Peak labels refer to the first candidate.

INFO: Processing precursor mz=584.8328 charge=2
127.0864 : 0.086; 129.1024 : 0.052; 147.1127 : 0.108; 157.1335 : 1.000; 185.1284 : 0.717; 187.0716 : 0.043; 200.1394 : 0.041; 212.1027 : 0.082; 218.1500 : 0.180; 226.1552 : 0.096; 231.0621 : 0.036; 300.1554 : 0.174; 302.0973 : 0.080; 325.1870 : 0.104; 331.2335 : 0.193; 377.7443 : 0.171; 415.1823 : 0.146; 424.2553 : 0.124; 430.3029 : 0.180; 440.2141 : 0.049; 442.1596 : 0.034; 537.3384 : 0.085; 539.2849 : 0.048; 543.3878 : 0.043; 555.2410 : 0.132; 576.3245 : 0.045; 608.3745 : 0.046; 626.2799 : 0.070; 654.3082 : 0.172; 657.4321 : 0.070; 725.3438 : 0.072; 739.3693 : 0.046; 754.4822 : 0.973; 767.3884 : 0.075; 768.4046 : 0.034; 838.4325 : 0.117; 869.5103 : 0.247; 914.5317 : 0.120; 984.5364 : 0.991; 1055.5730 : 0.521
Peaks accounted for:
y1	147.11
y2	218.15
y3	331.23
y4	430.30
y5	543.39
y6	657.43
y7	754.48
y7 2+	377.74
y8	869.51
y9	984.54
y10	1055.57
b2	185.13
b3	300.16
b4	415.18
b6	626.28
b7	739.37
b8	838.43
y1-H2O	129.10
y2-H2O	200.14
a2	157.13
prec-NH3 2+	576.32
int(AD)	187.07
int(PN)	212.10
int(DD)	231.06
int(ADD)	302.10
int(PNI)	325.19
int(PNIV)	424.26
int(DPNI)	440.21
int(DDPN)	442.16
int(PNIVI)	537.34
int(PNIVIA)	608.37
What it could be:
1. LADDPNIVIAK, probability 99%
Modifications: none
Elemental formula: C52H89N13O17
Calculated mass: 1167.6499 Da
Precursor error: +0.9 ppm
Bonds covered: 10 of 10
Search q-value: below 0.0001
Observed mass: 1167.651 Da
Residues the ladder does not order: none

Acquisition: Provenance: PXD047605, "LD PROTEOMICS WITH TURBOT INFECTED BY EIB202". Material from Scophthalmus maximus was analysed. Sample details: material: liver lipid droplets; time: 48 hours post-injection; treatment: PBS injection (control). The peptides come from proteins digested with trypsin. MS instrument: Q Exactive HF | fragmentation: HCD.